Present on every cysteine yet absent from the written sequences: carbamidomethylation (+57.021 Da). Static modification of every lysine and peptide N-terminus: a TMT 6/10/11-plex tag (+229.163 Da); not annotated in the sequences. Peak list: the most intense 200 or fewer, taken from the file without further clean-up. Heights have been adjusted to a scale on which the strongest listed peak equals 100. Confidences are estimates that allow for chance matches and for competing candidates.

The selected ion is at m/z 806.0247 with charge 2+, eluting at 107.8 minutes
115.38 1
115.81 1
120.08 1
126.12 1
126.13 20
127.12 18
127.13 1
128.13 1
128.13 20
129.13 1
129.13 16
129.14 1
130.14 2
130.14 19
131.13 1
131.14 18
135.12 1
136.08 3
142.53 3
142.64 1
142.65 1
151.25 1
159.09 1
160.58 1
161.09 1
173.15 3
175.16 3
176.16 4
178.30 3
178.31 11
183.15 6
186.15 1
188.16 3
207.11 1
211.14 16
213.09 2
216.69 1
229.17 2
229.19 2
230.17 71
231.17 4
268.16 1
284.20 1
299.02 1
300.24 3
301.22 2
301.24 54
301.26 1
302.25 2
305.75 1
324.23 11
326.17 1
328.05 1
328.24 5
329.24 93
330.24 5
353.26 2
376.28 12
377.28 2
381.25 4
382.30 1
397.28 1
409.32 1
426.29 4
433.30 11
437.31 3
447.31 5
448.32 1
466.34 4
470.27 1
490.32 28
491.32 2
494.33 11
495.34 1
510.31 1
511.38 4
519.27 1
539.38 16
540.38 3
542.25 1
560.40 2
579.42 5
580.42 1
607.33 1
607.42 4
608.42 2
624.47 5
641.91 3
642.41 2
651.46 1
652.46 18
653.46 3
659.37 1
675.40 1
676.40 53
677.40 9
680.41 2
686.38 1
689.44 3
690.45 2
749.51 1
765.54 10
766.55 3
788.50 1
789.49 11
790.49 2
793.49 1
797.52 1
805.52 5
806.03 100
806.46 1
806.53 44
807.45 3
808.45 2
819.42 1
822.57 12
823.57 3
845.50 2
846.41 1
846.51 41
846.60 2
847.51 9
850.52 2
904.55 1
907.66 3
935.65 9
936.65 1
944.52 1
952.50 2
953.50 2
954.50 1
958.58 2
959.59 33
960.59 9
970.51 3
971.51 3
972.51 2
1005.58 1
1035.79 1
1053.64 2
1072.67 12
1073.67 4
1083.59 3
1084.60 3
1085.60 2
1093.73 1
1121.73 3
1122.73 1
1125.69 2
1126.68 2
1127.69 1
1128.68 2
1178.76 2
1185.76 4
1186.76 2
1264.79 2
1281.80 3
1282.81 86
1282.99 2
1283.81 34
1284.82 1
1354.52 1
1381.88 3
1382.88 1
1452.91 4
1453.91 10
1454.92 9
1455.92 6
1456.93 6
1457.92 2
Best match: VPLILGIWGGK [firm]
PTMs: only the fixed ones; Molecular formula: C73[13C]8H133N15[15N]2O16; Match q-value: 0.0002; Observed mass: 1610.035 Da; Order not shown by the fragments: none
Peak annotations: 126.12 tag reporter, 126.13 tag reporter, 127.12 tag reporter, 127.13 tag reporter, 128.13 tag reporter, 128.13 tag reporter, 129.13 tag reporter, 129.13 tag reporter, 129.14 tag reporter, 130.14 tag reporter, 130.14 tag reporter, 131.13 tag reporter, 131.14 tag reporter, 159.09 imm(W), 183.15 internal PL-CO, 211.14 internal PL, 230.17 tag ion, 231.17 tag ion isotope, 284.20 internal ILG, 301.24 a1, 302.25 a1 isotope, 324.23 internal PLI, 329.24 b1, 330.24 b1 isotope, 376.28 y1, 377.28 y1 isotope, 397.28 internal LILG, 426.29 b2, 433.30 y2, 437.31 internal PLIL, 490.32 y3, 491.32 y3 isotope, 494.33 internal PLILG, 495.34 internal PLILG isotope, 511.38 a3, 539.38 b3, 540.38 b3 isotope, 607.42 internal PLILGI, 608.42 internal PLILGI isotope, 624.47 a4, 641.91 y10++, 642.41 y10++ isotope, 652.46 b4, 653.46 b4 isotope, 659.37 y4-NH3, 676.40 y4, 677.40 y4 isotope, 765.54 b5, 766.55 b5 isotope, 789.49 y5, 790.49 y5 isotope, 797.52 p-NH3++, 806.03 p++, 806.53 p++ isotope, 822.57 b6, 823.57 b6 isotope, 846.51 y6, 847.51 y6 isotope, 907.66 a7, 935.65 b7, 936.65 b7 isotope, 959.59 y7, 960.59 y7 isotope, 1072.67 y8, 1073.67 y8 isotope, 1093.73 a8, 1121.73 b8, 1122.73 b8 isotope, 1178.76 b9, 1185.76 y9, 1186.76 y9 isotope, 1282.81 y10, 1283.81 y10 isotope, 1284.82 y10 2nd isotope
Further peaks fit a co-eluting peptide: FETLSYLPDLTDVELAK (3+, m/z 804.78): 447.31 y2, 560.40 y3, 607.33 b3, 689.44 y4, 788.50 y5, 807.45 b5, 970.51 b6, 1083.59 b7

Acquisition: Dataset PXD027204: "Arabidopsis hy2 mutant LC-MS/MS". Species sampled: Arabidopsis thaliana. Enzyme used for proteolysis: trypsin. Mass spectrometer: Orbitrap Fusion Lumos. Fragmentation method: HCD.